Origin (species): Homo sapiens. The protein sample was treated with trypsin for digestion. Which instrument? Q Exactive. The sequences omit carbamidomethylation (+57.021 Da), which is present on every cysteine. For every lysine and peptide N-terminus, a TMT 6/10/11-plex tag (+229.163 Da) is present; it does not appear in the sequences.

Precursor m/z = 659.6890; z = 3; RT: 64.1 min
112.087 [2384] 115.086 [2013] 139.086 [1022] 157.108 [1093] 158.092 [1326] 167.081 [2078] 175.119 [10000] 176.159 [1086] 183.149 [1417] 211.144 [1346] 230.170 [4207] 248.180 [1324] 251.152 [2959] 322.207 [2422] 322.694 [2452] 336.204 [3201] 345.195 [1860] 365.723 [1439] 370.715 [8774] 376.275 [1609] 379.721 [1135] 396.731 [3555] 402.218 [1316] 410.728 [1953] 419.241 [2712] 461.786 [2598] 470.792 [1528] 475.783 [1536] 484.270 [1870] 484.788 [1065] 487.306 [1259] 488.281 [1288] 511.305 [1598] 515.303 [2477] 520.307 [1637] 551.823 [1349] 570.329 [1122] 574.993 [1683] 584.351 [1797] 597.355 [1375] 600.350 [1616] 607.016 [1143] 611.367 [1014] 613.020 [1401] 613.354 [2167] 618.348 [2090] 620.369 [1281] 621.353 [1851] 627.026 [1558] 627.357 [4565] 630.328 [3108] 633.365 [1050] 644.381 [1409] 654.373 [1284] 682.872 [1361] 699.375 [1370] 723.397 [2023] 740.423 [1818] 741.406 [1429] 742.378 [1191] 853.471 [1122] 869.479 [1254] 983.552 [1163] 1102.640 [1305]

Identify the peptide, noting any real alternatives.
DRLGS(+79.97)PLAVDEALRR
Confidence: very high, 99%

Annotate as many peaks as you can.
[(175.12, "y1"), (644.38, "y5"), (322.69, "y5^2+"), (570.33, "y10^2+"), (345.20, "b1"), (251.15, "b2^2+"), (336.20, "b4^2+"), (157.11, "y1-H2O"), (158.09, "y1-NH3"), (627.36, "y5-NH3"), (742.38, "y6-NH3"), (484.27, "b2-NH3"), (597.36, "b3-NH3"), (654.37, "b4-NH3"), (740.42, "b5-H3PO4"), (370.72, "b5-H3PO4^2+"), (419.24, "b6-H3PO4^2+"), (475.78, "b7-H3PO4^2+"), (511.31, "b8-H3PO4^2+"), (618.35, "b10-H3PO4^2+"), (682.87, "b11-H3PO4^2+"), (627.03, "p-H3PO4^3+"), (183.15, "internal PL-CO"), (211.14, "internal PL"), (112.09, "imm(R-NH3)"), (230.17, "whole tag")]